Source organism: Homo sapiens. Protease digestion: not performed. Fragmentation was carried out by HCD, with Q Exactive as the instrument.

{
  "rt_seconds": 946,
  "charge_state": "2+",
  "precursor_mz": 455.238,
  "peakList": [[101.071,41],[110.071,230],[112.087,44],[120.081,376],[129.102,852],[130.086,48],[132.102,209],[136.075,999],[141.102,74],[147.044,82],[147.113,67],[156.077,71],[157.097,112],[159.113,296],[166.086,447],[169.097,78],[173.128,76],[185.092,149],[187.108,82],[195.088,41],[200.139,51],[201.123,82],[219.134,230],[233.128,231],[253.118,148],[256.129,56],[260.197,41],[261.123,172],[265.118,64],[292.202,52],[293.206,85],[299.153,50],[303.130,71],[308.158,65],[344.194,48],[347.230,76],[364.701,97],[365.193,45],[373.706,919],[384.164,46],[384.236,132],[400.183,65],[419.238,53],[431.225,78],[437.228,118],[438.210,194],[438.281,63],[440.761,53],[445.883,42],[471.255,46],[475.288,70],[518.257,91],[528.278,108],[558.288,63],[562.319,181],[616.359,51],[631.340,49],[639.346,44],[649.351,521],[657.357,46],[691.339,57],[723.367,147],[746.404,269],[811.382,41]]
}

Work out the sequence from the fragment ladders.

The 2+ precursor ion, m/z 455.238, has neutral mass 908.461 Da.

The y ladder begins at 19.018 (water plus a proton) and is read from the C-terminus:
y1 132.102: +113.084 = L/I
y2 219.134: +87.032 = S
y3 347.230: +128.096 = K
y ion 475.288: +128.058 = perhaps Q, or A + G (order unknown)
y ion 562.319: +87.031 = S
y ion 649.351: +87.032 = S
y ion 746.404: +97.053 = P
What remains between the final y ion and the whole peptide (MH+)? 163.06 = Y

Start at 1.007 (a proton) and follow the b series from the N-terminus:
b2 261.123: +260.116 = perhaps L/I + M(+15.99), or P + Y (order unknown)
b ion 691.339: +430.216 = a gap, left open
From: last b ion; to: whole peptide (MH+ - H2O); difference: 200.12 = perhaps L/I + S, or T + V (order unknown)

Putting the steps together: YPSS[gap 128.058]KSL. This is not a full sequence. I and L are not distinguished.

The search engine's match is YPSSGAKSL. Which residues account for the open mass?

Gap 128.058 -> GA (128.059)
Its calculated mass is 908.460 Da, and the precursor gives 908.461.

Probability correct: 99%
What each peak is: [(136.075, "immonium Y"), (373.706, "y(8)++"), (649.351, "y(7)"), (746.404, "y(8)"), (233.128, "a(2)"), (219.134, "y(2)"), (132.102, "y(1)"), (562.319, "y(6)"), (261.123, "b(2)"), (185.092, "internal PS"), (157.097, "internal PS-CO"), (528.278, "internal PSSGAK"), (364.701, "y(8)-H2O++"), (201.123, "y(2)-H2O"), (347.230, "y(3)"), (303.130, "internal SSGA"), (475.288, "y(5)"), (400.183, "internal PSSGA"), (691.339, "b(7)"), (200.139, "internal AK"), (631.340, "y(7)-H2O"), (344.194, "internal SGAK"), (365.193, "y(8)-NH3++")]